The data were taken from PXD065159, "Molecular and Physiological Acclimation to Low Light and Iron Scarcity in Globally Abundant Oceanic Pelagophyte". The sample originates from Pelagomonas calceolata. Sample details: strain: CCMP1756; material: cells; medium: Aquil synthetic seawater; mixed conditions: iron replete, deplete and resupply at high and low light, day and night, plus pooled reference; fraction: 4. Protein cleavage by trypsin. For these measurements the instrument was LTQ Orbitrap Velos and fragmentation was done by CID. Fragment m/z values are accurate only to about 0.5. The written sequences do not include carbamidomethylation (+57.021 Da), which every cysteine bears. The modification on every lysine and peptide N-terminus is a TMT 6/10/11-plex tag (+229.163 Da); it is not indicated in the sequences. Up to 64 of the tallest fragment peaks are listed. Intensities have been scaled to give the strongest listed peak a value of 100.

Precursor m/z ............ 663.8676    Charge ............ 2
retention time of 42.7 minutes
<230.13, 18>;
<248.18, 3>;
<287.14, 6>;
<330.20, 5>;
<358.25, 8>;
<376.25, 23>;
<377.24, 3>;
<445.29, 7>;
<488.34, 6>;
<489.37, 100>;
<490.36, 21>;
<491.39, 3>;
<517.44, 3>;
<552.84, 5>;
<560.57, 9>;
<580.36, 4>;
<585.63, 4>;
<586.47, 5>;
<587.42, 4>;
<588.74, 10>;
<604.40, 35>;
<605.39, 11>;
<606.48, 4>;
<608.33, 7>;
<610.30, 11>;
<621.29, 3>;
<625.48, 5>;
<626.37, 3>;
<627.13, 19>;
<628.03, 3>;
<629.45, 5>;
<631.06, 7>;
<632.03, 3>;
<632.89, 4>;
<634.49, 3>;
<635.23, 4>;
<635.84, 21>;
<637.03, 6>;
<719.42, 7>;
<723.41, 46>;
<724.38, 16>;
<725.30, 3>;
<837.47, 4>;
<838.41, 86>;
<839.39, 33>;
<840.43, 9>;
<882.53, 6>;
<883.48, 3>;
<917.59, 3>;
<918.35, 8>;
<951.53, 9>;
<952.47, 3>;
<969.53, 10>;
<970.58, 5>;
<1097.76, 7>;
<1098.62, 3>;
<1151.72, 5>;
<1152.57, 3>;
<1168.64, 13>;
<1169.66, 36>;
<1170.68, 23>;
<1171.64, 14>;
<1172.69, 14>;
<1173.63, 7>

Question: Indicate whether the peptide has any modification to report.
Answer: Negative.

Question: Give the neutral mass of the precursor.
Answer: First m/z − 1.00728, then × 2: 1325.721 Da.

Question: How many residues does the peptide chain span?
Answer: Its length is 8 residues.

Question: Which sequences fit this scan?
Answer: GASYDDIK (99%)

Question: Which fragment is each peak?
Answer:
mz,ion
287.14,b1
330.20,a2
358.25,b2
376.25,y1
377.24,y1 isotope
445.29,b3
489.37,y2
490.36,y2 isotope
580.36,a4
586.47,y3-H2O
604.40,y3
605.39,y3 isotope
608.33,b4
719.42,y4
723.41,b5
724.38,b5 isotope
838.41,b6
839.39,b6 isotope
882.53,y5
883.48,y5 isotope
951.53,b7 or y6-H2O
969.53,y6
970.58,y6 isotope

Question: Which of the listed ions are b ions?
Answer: b1, b2, b3, b4, b5 and b6.